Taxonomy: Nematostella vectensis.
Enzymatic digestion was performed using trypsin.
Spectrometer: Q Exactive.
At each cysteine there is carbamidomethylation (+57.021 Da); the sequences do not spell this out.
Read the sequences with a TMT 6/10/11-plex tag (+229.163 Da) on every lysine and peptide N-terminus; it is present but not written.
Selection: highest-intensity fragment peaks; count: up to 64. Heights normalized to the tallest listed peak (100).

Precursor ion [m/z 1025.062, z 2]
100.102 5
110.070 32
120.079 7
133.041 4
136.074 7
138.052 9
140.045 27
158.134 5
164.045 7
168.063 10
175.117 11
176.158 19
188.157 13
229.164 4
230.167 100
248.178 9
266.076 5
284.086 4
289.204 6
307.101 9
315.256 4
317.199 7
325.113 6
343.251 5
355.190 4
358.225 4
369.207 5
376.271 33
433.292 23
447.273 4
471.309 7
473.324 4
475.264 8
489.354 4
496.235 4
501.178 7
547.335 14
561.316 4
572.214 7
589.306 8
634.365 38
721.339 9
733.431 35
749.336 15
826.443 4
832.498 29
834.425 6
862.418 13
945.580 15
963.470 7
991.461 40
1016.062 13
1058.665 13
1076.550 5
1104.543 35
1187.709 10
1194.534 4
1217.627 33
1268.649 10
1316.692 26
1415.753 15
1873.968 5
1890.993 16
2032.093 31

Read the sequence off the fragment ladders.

Given a precursor m/z of 1025.062 and a charge of 2+, the neutral mass equals 2048.109 Da.

y-ion series, C-terminus onward, starting at 19.018 (water plus a proton):
y1 376.271: +357.253 = K(+229.16)
y2 433.292: +57.021 = G
y3 547.335: +114.043 = N
y4 634.365: +87.030 = S
y5 733.431: +99.066 = V
y6 832.498: +99.067 = V
y7 945.580: +113.082 = L/I
y8 1058.665: +113.085 = L/I
y9 1187.709: +129.044 = E
Taking the last y ion from MH+ leaves 861.41 = a gap, not read here

Stepping through the b ions from the N-terminus, beginning from a proton (1.007):
b1 317.199: +316.192 = S with the terminal +229.16
b3 475.264: +158.065 = maybe A + S, or G + T; order not shown
b4 589.306: +114.042 = N
b5 749.336: +160.030 = C(+57.02)
b6 862.418: +113.082 = L/I
b7 991.461: +129.043 = E
b8 1104.543: +113.082 = L/I
b9 1217.627: +113.084 = L/I
b10 1316.692: +99.065 = V
b11 1415.753: +99.061 = V

The steps fix S[gap 158.065]NCLELLVVSNGK, where a mass stands for residues that they leave open. Any L could be I.

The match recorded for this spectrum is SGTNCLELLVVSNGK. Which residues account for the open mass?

Gap 158.065 -> GT (158.069)
Total: 2048.134 Da calculated, 2048.109 Da from the precursor.

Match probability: 90%
Fragment ions: {"230.167": "intact tag", "991.461": "b7", "634.365": "y4", "733.431": "y5", "1104.543": "b8", "376.271": "y1", "1217.627": "b9", "832.498": "y6", "1316.692": "b10", "433.292": "y2", "945.580": "y7", "1415.753": "b11", "749.336": "b5", "547.335": "y3", "1058.665": "y8", "1016.062": "precursor-H2O(2+)", "862.418": "b6", "1187.709": "y9", "721.339": "a5", "589.306": "b4", "475.264": "b3", "317.199": "b1", "963.470": "a7", "834.425": "a6", "289.204": "a1", "1076.550": "a8", "133.041": "immonium C(cam)", "447.273": "a3", "561.316": "a4"}